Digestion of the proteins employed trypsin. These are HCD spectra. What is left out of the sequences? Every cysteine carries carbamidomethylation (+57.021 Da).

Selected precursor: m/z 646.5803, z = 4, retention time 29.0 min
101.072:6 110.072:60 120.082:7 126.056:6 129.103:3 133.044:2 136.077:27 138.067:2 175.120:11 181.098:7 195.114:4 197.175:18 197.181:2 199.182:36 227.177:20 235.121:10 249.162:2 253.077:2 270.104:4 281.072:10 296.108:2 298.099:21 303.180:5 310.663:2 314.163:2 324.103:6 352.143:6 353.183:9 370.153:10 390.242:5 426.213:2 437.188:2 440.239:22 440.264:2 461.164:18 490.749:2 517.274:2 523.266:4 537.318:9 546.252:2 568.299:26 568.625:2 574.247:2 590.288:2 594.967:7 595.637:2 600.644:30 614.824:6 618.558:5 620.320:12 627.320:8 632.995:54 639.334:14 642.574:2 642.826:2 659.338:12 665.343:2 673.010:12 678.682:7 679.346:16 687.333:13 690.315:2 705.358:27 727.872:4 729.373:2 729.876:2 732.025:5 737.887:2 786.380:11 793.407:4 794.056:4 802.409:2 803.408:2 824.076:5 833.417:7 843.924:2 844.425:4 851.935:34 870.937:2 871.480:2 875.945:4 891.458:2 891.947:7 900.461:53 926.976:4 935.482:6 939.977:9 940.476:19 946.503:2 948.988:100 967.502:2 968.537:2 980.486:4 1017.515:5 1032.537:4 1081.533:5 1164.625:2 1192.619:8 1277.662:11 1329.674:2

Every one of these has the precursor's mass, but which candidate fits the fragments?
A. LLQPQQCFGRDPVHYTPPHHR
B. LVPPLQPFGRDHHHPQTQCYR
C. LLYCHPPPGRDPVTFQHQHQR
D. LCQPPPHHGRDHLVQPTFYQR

C (LLYCHPPPGRDPVTFQHQHQR). Matched b and y ions per candidate: 5 for A, 2 for B, 29 for C and 4 for D.

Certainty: 99%
Annotated peaks:
y1	175.120
y2	303.180
y3	440.239
y4	568.299
y5	705.358
y5^2	353.183
y6	833.417
y7	980.486
y7^2	490.749
y8	1081.533
y10	1277.662
y10^2	639.334
y13^2	803.408
y14^2	851.935
y15^2	900.461
y15^3	600.644
y16^2	948.988
y16^3	632.995
y17^2	1017.515
y17^3	678.682
y18^3	732.025
y19^3	786.380
y20^3	824.076
b2	227.177
b3	390.242
b5	687.333
b14^2	802.409
b15^2	875.945
b16^2	939.977
y15-H2O^2	891.458
y15-NH3^2	891.947
y16-NH3^2	940.476
b14-H2O^2	793.407
a2	199.182
a5	659.338
int(PP)	195.114
int(HP)	235.121
int(CH-CO)	270.104
int(YC-CO)	296.108
int(CH)	298.099
int(YC)	324.103
int(PGRD)	426.213
int(LYC)	437.188
int(YCH)	461.164
int(PPGRD)	523.266
int(LYCH)	574.247
int(PPPGRD)	620.320
immonium Q	101.072
immonium H	110.072
immonium F	120.082
immonium C(cam)	133.044
immonium Y	136.077